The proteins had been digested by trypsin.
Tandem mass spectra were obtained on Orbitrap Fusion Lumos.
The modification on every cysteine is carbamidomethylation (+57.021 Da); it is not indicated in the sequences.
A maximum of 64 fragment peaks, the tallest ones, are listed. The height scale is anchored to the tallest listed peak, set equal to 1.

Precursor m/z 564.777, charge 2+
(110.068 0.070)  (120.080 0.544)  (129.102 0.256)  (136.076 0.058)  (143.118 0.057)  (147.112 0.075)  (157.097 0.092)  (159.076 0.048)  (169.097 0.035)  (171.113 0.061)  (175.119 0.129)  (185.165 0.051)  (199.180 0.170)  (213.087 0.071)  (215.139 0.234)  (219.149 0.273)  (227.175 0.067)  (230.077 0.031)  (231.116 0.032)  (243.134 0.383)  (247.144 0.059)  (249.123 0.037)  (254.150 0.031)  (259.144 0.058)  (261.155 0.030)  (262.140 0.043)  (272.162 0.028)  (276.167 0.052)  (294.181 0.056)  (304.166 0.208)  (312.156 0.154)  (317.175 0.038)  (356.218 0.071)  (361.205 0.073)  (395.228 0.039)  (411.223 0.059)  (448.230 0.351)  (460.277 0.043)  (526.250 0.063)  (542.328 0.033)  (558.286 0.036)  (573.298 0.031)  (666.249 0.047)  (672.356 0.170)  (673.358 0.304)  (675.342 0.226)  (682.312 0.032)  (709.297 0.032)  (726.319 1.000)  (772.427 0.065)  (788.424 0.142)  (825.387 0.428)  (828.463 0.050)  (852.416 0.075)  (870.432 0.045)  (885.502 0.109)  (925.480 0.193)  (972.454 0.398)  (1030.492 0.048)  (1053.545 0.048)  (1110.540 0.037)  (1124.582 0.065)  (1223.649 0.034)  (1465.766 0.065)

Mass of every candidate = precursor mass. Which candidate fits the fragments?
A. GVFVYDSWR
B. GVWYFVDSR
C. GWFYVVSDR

Answer: A
b and y ion matches: 7 for A, 4 for B and 1 for C.

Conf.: firm, 99%
Peak annotations:
m/z 120.08: Imm-F
m/z 129.10: a2
m/z 136.08: Imm-Y
m/z 157.10: b2
m/z 175.12: y1
m/z 219.15: int(VF-CO)
m/z 247.14: int(VF)
m/z 276.17: a3
m/z 304.17: b3
m/z 448.23: y3
m/z 709.30: y5-NH3
m/z 726.32: y5
m/z 825.39: y6
m/z 972.45: y7
Likely also present: LELVPDVVDK (2+, m/z 563.82): y1 147.11, b2 243.13, y2 262.14, b3 356.22, y3 361.21, y4 460.28, y6 672.36